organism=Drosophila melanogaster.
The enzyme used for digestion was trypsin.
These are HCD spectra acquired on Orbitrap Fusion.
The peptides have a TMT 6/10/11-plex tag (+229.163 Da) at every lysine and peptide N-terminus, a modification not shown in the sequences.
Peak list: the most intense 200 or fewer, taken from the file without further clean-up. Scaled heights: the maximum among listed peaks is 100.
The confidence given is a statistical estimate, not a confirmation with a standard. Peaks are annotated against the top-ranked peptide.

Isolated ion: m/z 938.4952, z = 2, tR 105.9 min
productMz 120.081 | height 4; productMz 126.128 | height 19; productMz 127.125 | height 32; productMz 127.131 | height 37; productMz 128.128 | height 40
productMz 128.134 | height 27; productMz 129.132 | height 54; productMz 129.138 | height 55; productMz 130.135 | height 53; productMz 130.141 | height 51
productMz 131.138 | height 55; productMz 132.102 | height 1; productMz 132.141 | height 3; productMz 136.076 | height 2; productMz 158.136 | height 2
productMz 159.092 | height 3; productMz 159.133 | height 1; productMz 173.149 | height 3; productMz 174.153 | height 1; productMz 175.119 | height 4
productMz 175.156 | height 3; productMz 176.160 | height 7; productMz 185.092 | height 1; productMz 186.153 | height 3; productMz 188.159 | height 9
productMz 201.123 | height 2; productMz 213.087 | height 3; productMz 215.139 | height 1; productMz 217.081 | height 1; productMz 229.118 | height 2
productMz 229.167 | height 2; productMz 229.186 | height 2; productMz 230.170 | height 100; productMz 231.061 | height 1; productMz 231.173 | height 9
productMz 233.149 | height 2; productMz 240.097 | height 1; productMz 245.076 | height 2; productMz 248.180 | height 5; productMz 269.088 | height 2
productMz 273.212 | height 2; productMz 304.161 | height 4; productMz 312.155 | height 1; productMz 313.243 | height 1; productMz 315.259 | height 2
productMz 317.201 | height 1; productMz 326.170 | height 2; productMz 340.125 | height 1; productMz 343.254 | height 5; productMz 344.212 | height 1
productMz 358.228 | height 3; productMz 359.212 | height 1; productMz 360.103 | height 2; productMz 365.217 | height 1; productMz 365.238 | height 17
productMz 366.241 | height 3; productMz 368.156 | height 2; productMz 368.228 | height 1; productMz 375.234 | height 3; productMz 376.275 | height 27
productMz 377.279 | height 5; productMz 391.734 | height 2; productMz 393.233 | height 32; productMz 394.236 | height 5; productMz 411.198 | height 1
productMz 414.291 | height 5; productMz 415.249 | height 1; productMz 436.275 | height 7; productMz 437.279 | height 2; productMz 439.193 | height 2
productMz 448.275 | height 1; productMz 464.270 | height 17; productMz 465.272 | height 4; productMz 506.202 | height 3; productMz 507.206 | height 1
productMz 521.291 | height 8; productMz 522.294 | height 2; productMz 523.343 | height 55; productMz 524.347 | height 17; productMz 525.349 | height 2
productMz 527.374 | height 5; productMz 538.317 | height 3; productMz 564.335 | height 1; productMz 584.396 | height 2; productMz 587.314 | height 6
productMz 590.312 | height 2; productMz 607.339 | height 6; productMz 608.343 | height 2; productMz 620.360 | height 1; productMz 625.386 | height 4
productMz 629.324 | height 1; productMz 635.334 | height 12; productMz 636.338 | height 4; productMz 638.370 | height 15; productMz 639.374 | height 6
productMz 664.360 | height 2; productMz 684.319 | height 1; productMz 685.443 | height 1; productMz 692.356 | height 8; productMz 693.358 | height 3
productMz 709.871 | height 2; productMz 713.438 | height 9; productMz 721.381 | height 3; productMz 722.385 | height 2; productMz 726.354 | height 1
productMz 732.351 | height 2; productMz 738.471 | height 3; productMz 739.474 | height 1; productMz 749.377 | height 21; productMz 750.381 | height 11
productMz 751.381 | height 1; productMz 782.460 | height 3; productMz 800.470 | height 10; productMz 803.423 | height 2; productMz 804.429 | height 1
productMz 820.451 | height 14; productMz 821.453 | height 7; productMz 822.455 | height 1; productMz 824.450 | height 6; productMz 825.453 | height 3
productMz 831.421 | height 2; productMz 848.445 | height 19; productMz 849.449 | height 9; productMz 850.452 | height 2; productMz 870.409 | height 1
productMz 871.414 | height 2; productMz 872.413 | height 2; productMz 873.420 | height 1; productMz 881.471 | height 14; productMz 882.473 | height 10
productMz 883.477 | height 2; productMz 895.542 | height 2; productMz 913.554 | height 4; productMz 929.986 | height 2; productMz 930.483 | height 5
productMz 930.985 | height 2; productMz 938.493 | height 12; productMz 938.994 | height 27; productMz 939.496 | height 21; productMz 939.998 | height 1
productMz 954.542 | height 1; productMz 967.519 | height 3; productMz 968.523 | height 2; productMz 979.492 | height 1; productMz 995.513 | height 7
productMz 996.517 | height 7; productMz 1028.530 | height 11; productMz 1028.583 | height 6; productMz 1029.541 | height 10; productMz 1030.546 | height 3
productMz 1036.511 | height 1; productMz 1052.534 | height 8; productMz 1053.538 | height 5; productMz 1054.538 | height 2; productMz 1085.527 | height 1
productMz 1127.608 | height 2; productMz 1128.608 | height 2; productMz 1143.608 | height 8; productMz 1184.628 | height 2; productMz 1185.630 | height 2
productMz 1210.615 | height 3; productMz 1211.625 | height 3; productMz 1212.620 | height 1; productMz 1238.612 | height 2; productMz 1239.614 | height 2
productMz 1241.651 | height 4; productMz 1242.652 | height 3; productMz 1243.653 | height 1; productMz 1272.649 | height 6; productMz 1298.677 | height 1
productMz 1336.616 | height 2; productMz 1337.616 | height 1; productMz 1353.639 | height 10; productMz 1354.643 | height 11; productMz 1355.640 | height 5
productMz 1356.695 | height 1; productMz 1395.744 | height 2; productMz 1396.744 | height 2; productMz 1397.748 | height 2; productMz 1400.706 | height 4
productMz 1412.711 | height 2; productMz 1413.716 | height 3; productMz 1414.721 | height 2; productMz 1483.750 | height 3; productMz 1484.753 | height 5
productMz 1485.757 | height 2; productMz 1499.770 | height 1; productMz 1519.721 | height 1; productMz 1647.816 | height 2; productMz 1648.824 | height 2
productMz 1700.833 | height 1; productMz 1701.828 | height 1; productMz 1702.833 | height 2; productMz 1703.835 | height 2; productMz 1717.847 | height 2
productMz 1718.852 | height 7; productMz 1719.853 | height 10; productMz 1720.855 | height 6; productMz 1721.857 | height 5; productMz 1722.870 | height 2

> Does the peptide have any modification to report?
No, none.

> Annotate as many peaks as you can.
120.081 imm. F; 126.128 reporter; 127.125 reporter; 127.131 reporter; 128.128 reporter; 128.134 reporter; 129.132 reporter; 129.138 reporter; 130.135 reporter; 130.141 reporter; 131.138 reporter; 132.141 reporter iso1; 136.076 imm. Y; 159.092 imm. W; 230.170 tag ion; 231.173 tag ion iso1; 365.238 a1; 366.241 a1 iso1; 376.275 y1; 377.279 y1 iso1; 393.233 b1; 394.236 b1 iso1; 436.275 a2; 437.279 a2 iso1; 464.270 b2; 465.272 b2 iso1; 506.202 FGWD internal; 507.206 FGWD internal iso1; 521.291 b3; 522.294 b3 iso1; 523.343 y2; 524.347 y2 iso1; 525.349 y2 iso2; 607.339 a4; 608.343 a4 iso1; 620.360 y3-18; 635.334 b4; 636.338 b4 iso1; 638.370 y3; 639.374 y3 iso1; 664.360 a5; 692.356 b5; 693.358 b5 iso1; 721.381 a6; 722.385 a6 iso1; 732.351 b6-17; 749.377 b6; 750.381 b6 iso1; 751.381 b6 iso2; 820.451 a7; 821.453 a7 iso1; 822.455 a7 iso2; 824.450 y4; 825.453 y4 iso1; 831.421 b7-17; 848.445 b7; 849.449 b7 iso1; 850.452 b7 iso2; 881.471 y5; 882.473 y5 iso1; 883.477 y5 iso2; 929.986 precursor-17^2; 930.483 precursor-17^2 iso1; 930.985 precursor-17^2 iso2; 938.493 precursor^2; 967.519 a8; 968.523 a8 iso1; 995.513 b8; 996.517 b8 iso1; 1028.530 y6; 1029.541 y6 iso1; 1030.546 y6 iso2; 1052.534 b9; 1053.538 b9 iso1; 1054.538 b9 iso2; 1127.608 y7; 1128.608 y7 iso1; 1184.628 y8; 1185.630 y8 iso1; 1210.615 a10; 1211.625 a10 iso1; 1212.620 a10 iso2; 1238.612 b10; 1239.614 b10 iso1; 1241.651 y9; 1242.652 y9 iso1; 1243.653 y9 iso2; 1336.616 b11-17; 1337.616 b11-17 iso1; 1353.639 b11; 1354.643 b11 iso1; 1355.640 b11 iso2; 1412.711 y11; 1413.716 y11 iso1; 1414.721 y11 iso2; 1483.750 y12; 1484.753 y12 iso1; 1485.757 y12 iso2

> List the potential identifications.
* YAGNGGVFGWDFK (confident, 99%)